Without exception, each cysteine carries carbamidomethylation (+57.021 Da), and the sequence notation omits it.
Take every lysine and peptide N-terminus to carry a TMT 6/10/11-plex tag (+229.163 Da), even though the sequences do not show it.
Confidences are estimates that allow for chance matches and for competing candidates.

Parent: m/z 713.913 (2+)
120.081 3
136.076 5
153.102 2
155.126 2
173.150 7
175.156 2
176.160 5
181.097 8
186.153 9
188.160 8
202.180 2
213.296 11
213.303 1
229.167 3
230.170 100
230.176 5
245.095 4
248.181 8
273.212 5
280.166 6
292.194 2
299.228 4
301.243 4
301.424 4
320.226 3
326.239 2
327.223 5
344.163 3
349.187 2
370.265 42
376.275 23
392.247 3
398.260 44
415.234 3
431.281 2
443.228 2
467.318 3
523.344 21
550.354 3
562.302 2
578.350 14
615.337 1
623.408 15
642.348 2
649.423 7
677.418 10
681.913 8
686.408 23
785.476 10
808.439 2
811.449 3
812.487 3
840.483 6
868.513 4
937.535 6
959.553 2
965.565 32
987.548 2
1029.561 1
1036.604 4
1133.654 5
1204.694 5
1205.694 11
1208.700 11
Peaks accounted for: imm. F (120.08) | imm. Y (136.08) | tag ion (230.17) | a1 (299.23) | b1 (327.22) | int PM(+15.99)V (344.16) | a2 (370.27) | y1 (376.28) | b2 (398.26) | a3 (467.32) | y2 (523.34) | b4-CH4SO (578.35) | b4 (642.35) | b5-CH4SO (677.42) | prec-CH4SO²⁺ (681.91) | y3 (686.41) | y4 (785.48) | b6-CH4SO (840.48) | y5-CH4SO (868.51) | y6-CH4SO (965.57) | b7-CH4SO (987.55) | y6 (1029.56) | y7-CH4SO (1036.60)
What it could be:
1. PAPM(+15.99)VYFK	0.90
2. PAP(+15.99)MVYFK	0.10
Localization is not certain.
Molecular formula: C63[13C]8H109N11[15N]2O15S
Calculated mass: 1425.8096 Da
Organism: Mus musculus

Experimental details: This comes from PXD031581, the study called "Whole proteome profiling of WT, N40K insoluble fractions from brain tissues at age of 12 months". Species of origin: Mus musculus. Sample conditions: run type: fraction series; material: hippocampus; time: 12 months of age; extract: RIPA-insoluble fraction (8 M urea, 2% SDS); tmt mix: wild type and N40K transgenic; fraction: 33. The digesting enzyme was trypsin. Instrument = Q Exactive HF; fragmentation = HCD.